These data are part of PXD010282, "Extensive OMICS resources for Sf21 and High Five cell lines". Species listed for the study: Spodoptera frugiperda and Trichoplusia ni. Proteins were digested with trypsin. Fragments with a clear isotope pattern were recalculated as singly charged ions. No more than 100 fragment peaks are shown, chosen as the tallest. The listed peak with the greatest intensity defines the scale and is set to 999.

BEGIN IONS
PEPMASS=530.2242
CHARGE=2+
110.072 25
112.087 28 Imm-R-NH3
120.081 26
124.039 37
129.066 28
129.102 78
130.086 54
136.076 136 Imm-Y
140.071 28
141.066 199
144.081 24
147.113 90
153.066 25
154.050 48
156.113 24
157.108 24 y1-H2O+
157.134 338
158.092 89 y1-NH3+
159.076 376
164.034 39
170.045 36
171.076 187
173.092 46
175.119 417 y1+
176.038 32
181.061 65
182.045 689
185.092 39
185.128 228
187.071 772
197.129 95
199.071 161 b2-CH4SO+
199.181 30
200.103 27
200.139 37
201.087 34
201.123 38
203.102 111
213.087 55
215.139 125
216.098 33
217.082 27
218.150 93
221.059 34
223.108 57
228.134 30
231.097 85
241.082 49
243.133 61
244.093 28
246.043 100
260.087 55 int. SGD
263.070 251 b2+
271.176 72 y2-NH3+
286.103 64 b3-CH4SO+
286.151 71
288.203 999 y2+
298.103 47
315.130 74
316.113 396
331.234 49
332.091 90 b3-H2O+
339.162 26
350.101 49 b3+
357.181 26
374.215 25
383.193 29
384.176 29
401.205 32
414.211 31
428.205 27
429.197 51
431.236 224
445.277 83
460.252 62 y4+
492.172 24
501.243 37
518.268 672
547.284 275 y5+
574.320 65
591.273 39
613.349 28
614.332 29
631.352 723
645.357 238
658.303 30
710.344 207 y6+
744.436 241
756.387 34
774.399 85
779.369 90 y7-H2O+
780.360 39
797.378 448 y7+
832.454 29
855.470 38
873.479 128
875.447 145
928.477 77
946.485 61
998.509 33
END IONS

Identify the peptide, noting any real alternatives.
DM[Oxidation]SYSGDLR
Confidence: 0.99

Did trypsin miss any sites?
Zero.

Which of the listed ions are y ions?
y1, y2, y4, y5, y6 and y7.

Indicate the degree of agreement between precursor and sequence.
The deviation from the calculated m/z of 530.2242 is 0.0 ppm.

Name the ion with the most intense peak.
At m/z 288.203 the ion is y2+, which denotes the last 2 residues (LR), charge 1+.